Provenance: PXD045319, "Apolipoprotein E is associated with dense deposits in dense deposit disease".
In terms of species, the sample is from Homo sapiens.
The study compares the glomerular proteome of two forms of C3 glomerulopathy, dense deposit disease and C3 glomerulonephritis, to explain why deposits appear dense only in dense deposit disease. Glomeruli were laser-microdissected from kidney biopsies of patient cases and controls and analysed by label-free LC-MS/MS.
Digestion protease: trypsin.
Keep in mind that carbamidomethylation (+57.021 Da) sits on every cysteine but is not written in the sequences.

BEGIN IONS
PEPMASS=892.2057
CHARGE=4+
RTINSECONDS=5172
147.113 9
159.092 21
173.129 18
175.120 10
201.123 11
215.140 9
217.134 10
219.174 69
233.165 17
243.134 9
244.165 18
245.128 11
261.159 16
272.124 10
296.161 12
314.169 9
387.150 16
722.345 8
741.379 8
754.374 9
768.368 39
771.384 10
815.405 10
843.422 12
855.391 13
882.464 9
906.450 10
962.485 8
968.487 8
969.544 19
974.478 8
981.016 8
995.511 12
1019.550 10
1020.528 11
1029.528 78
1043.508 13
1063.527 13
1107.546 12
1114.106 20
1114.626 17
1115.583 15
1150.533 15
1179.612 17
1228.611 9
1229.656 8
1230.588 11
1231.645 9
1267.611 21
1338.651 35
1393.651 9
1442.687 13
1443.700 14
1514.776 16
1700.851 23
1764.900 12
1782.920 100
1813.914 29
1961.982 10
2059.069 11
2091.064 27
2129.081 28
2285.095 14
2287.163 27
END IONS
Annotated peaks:
175.120  y1
969.544  y8
1514.776  y13
815.405  y14++
1700.851  y15
1813.914  y16
981.016  y17++
1029.528  y18++
2129.081  y19
768.368  b7
962.485  b9
1063.527  b10
1267.611  b12
1338.651  b13
1020.528  y18-H2O++
296.161  int. PPT
Sequence: ESHPGLFPPTFGAVAPFLADLDTTDGLGK[+14.0157]VYYR, less likely
Measured neutral mass: 3564.794 Da